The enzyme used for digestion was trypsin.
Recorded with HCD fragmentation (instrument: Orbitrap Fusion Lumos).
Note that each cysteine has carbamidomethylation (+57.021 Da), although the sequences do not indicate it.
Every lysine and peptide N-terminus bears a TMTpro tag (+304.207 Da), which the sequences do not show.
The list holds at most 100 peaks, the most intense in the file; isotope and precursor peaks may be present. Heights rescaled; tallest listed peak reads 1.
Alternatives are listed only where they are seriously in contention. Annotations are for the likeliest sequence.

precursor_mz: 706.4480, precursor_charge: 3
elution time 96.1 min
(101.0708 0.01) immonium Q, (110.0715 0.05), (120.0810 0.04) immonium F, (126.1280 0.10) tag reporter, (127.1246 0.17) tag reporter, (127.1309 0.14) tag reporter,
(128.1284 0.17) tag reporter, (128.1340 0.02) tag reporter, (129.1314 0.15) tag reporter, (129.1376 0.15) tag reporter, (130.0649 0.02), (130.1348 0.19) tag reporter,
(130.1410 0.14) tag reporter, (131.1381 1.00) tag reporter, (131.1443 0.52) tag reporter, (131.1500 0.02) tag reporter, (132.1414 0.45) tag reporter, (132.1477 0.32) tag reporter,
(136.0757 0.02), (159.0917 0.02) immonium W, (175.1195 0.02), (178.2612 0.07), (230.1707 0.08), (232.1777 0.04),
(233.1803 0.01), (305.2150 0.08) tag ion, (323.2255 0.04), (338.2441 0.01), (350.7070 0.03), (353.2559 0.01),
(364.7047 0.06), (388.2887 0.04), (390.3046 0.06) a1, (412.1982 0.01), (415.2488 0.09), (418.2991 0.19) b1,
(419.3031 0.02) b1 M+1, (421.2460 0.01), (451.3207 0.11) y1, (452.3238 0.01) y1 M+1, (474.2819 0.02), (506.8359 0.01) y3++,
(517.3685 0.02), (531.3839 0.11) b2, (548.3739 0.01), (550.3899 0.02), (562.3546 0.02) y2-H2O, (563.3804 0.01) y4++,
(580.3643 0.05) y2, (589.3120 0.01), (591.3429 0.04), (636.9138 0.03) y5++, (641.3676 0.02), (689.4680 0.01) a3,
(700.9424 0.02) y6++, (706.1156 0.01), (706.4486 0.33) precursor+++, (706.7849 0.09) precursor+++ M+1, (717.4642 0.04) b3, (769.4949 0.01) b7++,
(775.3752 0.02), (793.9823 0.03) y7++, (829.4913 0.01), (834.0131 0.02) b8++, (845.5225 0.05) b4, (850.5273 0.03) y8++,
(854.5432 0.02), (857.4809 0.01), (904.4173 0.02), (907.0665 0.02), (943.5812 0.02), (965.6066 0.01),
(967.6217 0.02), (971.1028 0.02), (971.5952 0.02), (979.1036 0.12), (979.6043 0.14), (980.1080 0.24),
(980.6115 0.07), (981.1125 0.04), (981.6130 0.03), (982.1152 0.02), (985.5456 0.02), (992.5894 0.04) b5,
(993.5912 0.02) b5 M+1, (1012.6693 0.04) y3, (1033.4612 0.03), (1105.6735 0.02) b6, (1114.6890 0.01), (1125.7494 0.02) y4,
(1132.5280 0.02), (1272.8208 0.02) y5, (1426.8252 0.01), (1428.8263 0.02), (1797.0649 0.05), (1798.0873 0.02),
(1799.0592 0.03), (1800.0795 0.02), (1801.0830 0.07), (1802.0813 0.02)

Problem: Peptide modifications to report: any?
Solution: No reportable modification.

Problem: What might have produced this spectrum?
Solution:
1. IIWQFIKEK, confident, 99%

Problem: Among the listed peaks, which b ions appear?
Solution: b1, b2, b3, b4, b5, b6, b7 and b8.

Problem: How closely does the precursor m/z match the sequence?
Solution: Theoretical m/z = 706.4483, thus error = -0.4 ppm.

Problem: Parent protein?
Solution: Isocitrate dehydrogenase [NADP], mitochondrial (Idh2, P54071), residues 61 to 69.

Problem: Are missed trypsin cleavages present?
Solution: 1, after K7.